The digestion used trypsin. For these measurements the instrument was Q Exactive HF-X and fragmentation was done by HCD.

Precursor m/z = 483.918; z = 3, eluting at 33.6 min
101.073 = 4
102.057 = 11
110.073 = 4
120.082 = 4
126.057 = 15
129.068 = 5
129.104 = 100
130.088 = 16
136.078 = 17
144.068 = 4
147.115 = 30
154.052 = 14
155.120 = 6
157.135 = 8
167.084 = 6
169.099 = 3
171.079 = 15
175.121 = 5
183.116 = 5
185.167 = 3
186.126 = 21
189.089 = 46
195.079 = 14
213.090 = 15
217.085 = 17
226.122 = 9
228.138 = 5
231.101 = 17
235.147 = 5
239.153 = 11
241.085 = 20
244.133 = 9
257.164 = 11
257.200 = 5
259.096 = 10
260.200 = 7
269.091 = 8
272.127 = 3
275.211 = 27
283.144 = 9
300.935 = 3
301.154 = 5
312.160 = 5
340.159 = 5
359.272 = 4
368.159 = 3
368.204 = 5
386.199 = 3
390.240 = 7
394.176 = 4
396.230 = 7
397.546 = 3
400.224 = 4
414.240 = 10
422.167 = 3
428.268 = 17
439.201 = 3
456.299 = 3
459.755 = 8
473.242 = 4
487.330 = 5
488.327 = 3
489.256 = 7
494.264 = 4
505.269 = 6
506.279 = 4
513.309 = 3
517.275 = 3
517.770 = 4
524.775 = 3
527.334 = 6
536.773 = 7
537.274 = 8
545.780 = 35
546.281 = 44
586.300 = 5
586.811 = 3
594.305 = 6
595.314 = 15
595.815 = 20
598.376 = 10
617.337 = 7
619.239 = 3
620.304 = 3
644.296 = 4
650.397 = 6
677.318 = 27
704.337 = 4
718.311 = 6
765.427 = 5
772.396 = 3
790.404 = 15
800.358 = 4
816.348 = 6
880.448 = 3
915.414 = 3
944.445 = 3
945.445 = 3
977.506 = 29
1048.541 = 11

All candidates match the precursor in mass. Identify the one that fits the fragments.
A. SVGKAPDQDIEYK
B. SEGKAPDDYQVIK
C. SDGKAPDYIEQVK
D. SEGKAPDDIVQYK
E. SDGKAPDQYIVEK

B: SEGKAPDDYQVIK. Matching b and y ions: 2 for A, 15 for B, 2 for C, 12 for D and 2 for E.

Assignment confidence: 0.99
Fragment assignments:
101.073  imm(Q)
102.057  imm(E)
129.104  y1-H2O
130.088  y1-NH3
136.078  imm(Y)
147.115  y1
189.089  a2
217.085  b2
257.164  GKA internal
260.200  y2
359.272  y3
473.242  b5
487.330  y4
489.256  y8²⁺
524.775  y9²⁺
617.337  y11²⁺
619.239  PDDYQ internal
650.397  y5
718.311  PDDYQV internal
765.427  y6
800.358  b8
880.448  y7
977.506  y8
1048.541  y9